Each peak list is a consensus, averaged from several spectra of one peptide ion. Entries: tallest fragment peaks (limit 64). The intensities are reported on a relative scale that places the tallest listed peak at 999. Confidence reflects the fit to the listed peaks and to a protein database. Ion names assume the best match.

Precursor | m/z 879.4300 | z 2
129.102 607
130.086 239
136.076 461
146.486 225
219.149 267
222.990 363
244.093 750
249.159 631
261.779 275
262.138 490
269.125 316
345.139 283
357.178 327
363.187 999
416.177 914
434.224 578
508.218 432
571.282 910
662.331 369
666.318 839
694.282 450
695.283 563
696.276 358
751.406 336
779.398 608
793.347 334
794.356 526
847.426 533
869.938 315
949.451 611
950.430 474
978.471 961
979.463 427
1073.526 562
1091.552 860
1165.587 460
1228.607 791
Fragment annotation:
262.138 → y2
363.187 → y3
434.224 → y4
571.282 → y5
847.426 → y7
978.471 → y8
1091.552 → y9
1228.607 → y10
129.102 → y1-H2O
130.086 → y1-NH3
136.076 → imm(Y)
979.463 → y8 isotope
Best match: ATN(+0.98)ELHLMYLHATDK, probability 99%
Calculated mass: 1756.8454 Da; Backbone bonds with an ion: 8 of 14; Protein: Bifunctional glutathionylspermidine synthetase/amidase (gss, P0AES0); Position in protein: 266-280; Organism: Escherichia coli; Stretches of unproven order: A1-L5, Y9-L10, D14-K15

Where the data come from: Sample origin: Escherichia coli. Frag. method: HCD.